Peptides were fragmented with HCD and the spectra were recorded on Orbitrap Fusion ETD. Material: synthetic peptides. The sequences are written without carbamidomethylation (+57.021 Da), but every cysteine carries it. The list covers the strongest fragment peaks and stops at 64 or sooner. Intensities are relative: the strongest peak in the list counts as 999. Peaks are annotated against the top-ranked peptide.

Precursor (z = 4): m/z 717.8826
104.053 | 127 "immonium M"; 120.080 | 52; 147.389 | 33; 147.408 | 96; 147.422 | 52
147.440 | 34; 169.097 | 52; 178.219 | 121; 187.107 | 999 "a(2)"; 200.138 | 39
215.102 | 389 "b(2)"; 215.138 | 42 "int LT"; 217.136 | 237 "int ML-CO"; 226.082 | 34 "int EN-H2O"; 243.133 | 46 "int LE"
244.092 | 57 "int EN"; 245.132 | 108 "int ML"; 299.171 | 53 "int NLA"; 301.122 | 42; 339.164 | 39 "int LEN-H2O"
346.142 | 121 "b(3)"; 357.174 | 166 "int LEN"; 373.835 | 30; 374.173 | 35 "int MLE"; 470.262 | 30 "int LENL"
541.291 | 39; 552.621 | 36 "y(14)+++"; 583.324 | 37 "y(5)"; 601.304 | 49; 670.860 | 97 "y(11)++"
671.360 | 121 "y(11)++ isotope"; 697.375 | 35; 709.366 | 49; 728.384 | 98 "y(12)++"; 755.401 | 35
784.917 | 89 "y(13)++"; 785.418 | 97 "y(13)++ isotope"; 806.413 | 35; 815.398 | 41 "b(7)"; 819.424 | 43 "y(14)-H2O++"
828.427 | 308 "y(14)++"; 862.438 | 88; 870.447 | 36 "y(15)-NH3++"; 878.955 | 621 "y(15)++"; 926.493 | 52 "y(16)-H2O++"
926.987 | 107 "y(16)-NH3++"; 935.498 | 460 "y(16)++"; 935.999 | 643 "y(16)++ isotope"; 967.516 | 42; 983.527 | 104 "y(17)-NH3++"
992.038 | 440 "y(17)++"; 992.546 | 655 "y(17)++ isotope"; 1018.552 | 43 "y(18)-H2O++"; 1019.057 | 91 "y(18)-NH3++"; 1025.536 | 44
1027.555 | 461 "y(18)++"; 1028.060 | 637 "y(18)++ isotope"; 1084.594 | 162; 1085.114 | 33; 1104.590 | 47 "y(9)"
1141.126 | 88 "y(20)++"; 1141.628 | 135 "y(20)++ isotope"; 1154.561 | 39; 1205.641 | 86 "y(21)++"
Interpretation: DVMLENLALLTSLDVHHQKQHLGEK (confidence 0.99)
Modified residues: none | Intensity explained: 87% | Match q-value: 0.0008 | Precursor neutral mass: 2867.501 Da